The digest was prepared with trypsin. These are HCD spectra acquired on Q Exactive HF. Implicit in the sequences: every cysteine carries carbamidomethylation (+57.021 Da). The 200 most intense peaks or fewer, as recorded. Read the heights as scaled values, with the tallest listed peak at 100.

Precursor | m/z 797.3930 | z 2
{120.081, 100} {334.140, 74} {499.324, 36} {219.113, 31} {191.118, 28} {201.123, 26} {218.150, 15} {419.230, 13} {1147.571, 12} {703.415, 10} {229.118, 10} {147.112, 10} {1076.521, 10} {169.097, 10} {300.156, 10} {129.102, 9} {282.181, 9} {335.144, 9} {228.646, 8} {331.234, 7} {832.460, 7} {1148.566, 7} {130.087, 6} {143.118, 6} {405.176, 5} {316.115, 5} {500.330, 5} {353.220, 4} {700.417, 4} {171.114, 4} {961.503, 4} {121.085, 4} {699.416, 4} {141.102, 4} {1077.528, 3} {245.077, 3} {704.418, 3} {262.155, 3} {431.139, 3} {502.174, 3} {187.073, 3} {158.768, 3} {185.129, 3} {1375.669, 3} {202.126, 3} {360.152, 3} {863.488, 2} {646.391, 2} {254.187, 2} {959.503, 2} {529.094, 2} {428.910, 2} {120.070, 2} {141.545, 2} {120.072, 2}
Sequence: FADIADEEGFPAIAK 0.99
Mods: none; Precursor mass error: -0.5 ppm; Matched intensity: 87%; Cleavages seen: 12 of 14; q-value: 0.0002; Precursor neutral mass: 1592.771 Da
Peaks accounted for: 147.112 is y_1 | 218.150 is y_2 | 331.234 is y_3 | 499.324 is y_5 | 646.391 is y_6 | 703.415 is y_7 | 832.460 is y_8 | 961.503 is y_9 | 1076.521 is y_10 | 1147.571 is y_11 | 1375.669 is y_13 | 219.113 is b_2 | 334.140 is b_3 | 129.102 is y_1-H2O | 130.087 is y_1-NH3 | 201.123 is y_2-NH3 | 191.118 is a_2 | 141.102 is PA-CO internal | 169.097 is PA internal | 185.129 is IA internal | 187.073 is AD internal | 229.118 is DI internal | 245.077 is DE internal | 282.181 is PAI internal | 300.156 is ADI internal | 316.115 is ADE internal | 353.220 is PAIA internal | 431.139 is DEEG internal | 120.081 is immonium F | 121.085 is immonium F iso1 | 202.126 is y_2-NH3 iso1 | 335.144 is b_3 iso1 | 500.330 is y_5 iso1 | 704.418 is y_7 iso1 | 1077.528 is y_10 iso1 | 1148.566 is y_11 iso1